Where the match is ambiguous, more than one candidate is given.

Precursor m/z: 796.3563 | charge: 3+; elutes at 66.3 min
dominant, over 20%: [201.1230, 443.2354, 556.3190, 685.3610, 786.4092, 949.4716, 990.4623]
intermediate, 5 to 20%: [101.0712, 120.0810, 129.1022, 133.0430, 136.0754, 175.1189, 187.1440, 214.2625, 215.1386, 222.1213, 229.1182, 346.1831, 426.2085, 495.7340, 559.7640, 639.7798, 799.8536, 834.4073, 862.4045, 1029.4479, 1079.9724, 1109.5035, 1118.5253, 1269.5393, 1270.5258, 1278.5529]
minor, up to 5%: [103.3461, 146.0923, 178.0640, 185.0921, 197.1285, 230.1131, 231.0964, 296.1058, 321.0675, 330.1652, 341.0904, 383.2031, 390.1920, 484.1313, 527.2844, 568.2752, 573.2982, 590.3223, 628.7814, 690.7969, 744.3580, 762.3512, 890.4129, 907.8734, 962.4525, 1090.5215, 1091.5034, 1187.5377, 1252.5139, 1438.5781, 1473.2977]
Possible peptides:
1) DLTSRW[Dioxidation]AQQC[Carbamidomethyl]C[Carbamidomethyl]YTEIPGGGR (very likely, 85%)
PTMs: dioxidation on W6, carbamidomethylation on C10 and carbamidomethylation on C11
Precursor error: +1.7 ppm
Matched intensity: 83%
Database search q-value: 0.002
Species: Stylophora pistillata
Neutral mass: 2386.047 Da
Ions assigned: 443.2354 is y5, 786.4092 is y8, 990.4623 is b8, 949.4716 is y9, 685.3610 is y7, 201.1230 is a2, 556.3190 is y6, 1109.5035 is y10, 1118.5253 is b9, 133.0430 is immonium C(cam), 175.1189 is y1, 559.7640 is b9++, 862.4045 is b7, 136.0754 is immonium Y, 229.1182 is b2, 222.1213 is y5++, 1269.5393 is y11, 346.1831 is y4, 639.7798 is b10++, 1079.9724 is y18++, 1278.5529 is b10, 426.2085 is y5-NH3, 101.0712 is immonium Q, 1029.4479 is y17++, 834.4073 is a7, 187.1440 is LT-CO internal, 495.7340 is b8++, 215.1386 is LT internal, 573.2982 is b5, 231.0964 is TE internal, 197.1285 is LT-H2O internal, 1090.5215 is a9, 321.0675 is C[Carbamidomethyl]C[Carbamidomethyl] internal, 907.8734 is y15++, 484.1313 is C[Carbamidomethyl]C[Carbamidomethyl]Y internal, 330.1652 is b3, 1438.5781 is b11, 1252.5139 is y11-NH3

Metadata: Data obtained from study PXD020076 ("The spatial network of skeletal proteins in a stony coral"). Organism: Stylophora pistillata. Experimental condition: material: skeleton (cleaned skeletal powder); treatment: BS3 cross-linking; extract: EDTA-insoluble skeletal organic matrix. Enzyme used for proteolysis: trypsin. The mass spectrometer was Q Exactive HF.